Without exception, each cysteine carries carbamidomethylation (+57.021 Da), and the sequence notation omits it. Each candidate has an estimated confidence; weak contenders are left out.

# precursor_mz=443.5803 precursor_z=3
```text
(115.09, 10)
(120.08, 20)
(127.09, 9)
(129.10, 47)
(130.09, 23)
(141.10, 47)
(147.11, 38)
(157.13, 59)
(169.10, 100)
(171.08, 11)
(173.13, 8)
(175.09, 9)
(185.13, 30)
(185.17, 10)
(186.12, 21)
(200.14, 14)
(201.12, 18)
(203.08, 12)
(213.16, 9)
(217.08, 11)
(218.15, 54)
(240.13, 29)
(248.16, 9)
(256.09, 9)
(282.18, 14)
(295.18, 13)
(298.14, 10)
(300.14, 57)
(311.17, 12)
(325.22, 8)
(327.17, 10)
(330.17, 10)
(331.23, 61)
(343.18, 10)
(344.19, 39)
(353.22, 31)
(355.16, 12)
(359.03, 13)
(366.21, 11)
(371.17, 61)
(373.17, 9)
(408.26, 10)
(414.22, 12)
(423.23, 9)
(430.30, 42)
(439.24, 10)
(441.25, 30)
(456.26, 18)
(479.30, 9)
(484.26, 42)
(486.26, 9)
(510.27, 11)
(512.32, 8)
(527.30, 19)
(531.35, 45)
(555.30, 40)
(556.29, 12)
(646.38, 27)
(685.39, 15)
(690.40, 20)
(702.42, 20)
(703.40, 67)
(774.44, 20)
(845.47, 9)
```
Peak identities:
- 129.10: y(1)-H2O
- 130.09: y(1)-NH3
- 141.10: int(AP-CO)
- 147.11: y(1)
- 157.13: a(2)
- 169.10: int(AP)
- 175.09: int(AM-CO)
- 185.13: b(2)
- 185.17: int(VI-CO)
- 200.14: y(2)-H2O
- 201.12: y(2)-NH3
- 203.08: int(AM)
- 213.16: int(VI)
- 217.08: int(N[+0.9840]T)
- 218.15: y(2)
- 240.13: int(APA)
- 282.18: b(3)
- 300.14: int(PAM)
- 325.22: a(4)
- 331.23: y(3)
- 353.22: b(4)
- 371.17: int(APAM)
- 373.17: int(GN[+0.9840]TV)
- 430.30: y(4)
- 456.26: a(5)
- 484.26: b(5)
- 527.30: a(6)
- 531.35: y(5)
- 555.30: b(6)
- 646.38: y(6)
- 685.39: y(7)-H2O
- 703.40: y(7)
- 774.44: y(8)
- 845.47: y(9)
Peptide call: IAPAMAAGN[+0.9840]TVIAK
Probability: 99%
Theoretical neutral mass: 1327.7170 Da
Mass error: +1.6 ppm
Share of listed intensity explained: 73%
Bonds covered: 12 of 13
Source protein: 2-aminomuconic semialdehyde dehydrogenase (ALDH8A1, Q9H2A2)
Neutral mass: 1327.719 Da

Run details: Sample: Homo sapiens. Protein cleavage by trypsin. Method used for fragmentation: HCD.